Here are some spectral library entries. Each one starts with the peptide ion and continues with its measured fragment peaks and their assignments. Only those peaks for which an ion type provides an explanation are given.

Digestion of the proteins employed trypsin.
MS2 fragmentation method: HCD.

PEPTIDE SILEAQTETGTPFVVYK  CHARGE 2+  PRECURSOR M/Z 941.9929
{147.112, 411} (y1+)
{173.126, 557} (a2+)
{201.122, 775} (b2+)
{243.134, 635} (int. LE)
{310.177, 534} (y2+)
{314.204, 655} (b3+)
{344.193, 436} (int. PFV)
{409.242, 477} (y3+)
{443.259, 312} (b4+)
{508.303, 296} (y4+)
{514.275, 291} (b5+)
{752.433, 1000} (y6+)
{910.513, 411} (y8+)
{1011.538, 296} (y9+)
{1140.598, 374} (y10+)
{1241.631, 829} (y11+)
Estimated probability: 99%

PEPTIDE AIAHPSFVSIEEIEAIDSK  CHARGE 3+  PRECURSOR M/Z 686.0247
{129.101, 69} (y1-H2O+)
{147.111, 72} (y1+)
{157.132, 65} (a2+)
{173.126, 172} (int. SI-CO)
{185.126, 58} (b2+)
{201.122, 130} (int. SI)
{215.137, 135} (int. IE-CO)
{234.143, 467} (y2+)
{243.132, 233} (int. IE)
{259.090, 229} (int. EE)
{331.164, 67} (y3-H2O+)
{349.170, 551} (y3+)
{354.166, 122} (int. IEE-H2O)
{365.228, 78} (a4+)
{372.178, 104} (int. IEE)
{388.209, 57} (y7++)
{393.223, 280} (b4+)
{443.214, 69} (int. EIEA)
{446.737, 169} (b9-H2O++)
{455.743, 183} (b9++)
{462.255, 290} (y4+)
{503.279, 112} (b10-H2O++)
{533.292, 651} (y5+)
{576.809, 82} (b11++)
{577.307, 128} (b6+)
{641.318, 100} (b12++)
{644.324, 156} (y6-H2O+)
{662.335, 844} (y6+)
{706.369, 104} (b7-H2O+)
{724.378, 309} (b7+)
{775.418, 614} (y7+)
{795.452, 77} (a8+)
{823.445, 479} (b8+)
{886.457, 128} (y8-H2O+)
{892.468, 1000} (b9-H2O+)
{904.462, 589} (y8+)
{910.478, 776} (b9+)
{1005.550, 284} (b10-H2O+)
{1015.493, 158} (y9-H2O+)
{1023.559, 314} (b10+)
{1033.504, 684} (y9+)
{1146.573, 71} (y10+)
{1152.604, 264} (b11+)
{1233.634, 100} (y11+)
{1281.650, 442} (b12+)
Estimated probability: 99%

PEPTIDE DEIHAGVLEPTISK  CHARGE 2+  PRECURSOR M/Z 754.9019
{110.071, 814} (immonium H)
{129.102, 569} (y1-H2O+)
{130.086, 355} (y1-NH3+)
{147.113, 541} (y1+)
{234.145, 926} (y2+)
{495.217, 868} (b4+)
{545.331, 816} (y5+)
{566.255, 323} (b5+)
{576.329, 676} (y11++)
{722.355, 906} (b7+)
{787.443, 420} (y7+)
{943.549, 558} (y9+)
{964.466, 752} (b9+)
{1014.583, 1000} (y10+)
{1151.642, 500} (y11+)
Estimated probability: 99%